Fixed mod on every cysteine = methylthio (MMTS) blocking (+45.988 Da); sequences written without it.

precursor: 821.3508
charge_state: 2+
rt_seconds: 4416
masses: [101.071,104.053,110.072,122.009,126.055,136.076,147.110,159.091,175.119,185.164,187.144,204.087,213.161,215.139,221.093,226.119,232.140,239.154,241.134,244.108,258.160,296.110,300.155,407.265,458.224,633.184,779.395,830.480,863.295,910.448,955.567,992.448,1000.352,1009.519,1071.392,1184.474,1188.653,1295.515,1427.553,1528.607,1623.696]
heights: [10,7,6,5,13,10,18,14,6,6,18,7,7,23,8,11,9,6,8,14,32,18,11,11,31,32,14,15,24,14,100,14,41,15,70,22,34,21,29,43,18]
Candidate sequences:
- ITDQIAHMVSTCCK, 0.99
Elemental formula: C65H112N18O21S5 | Error: +1.1 ppm | Order not shown by the fragments: D3-Q4, S10-C12
Peak annotations: 101.071 is immonium Q; 104.053 is immonium M; 110.072 is immonium H; 147.110 is y1; 187.144 is a2; 215.139 is b2; 296.110 is y2; 458.224 is b4; 633.184 is y5; 863.295 is y7; 910.448 is b8; 1000.352 is y8; 1009.519 is b9; 1071.392 is y9; 1184.474 is y10; 1295.515 is y11-NH3; 1427.553 is y12; 1528.607 is y13

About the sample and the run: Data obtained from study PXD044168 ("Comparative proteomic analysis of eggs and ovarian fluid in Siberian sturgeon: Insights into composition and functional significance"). The sample derives from Acipenser baerii. Proteolysis: trypsin. These spectra were measured on Orbitrap Exploris 480.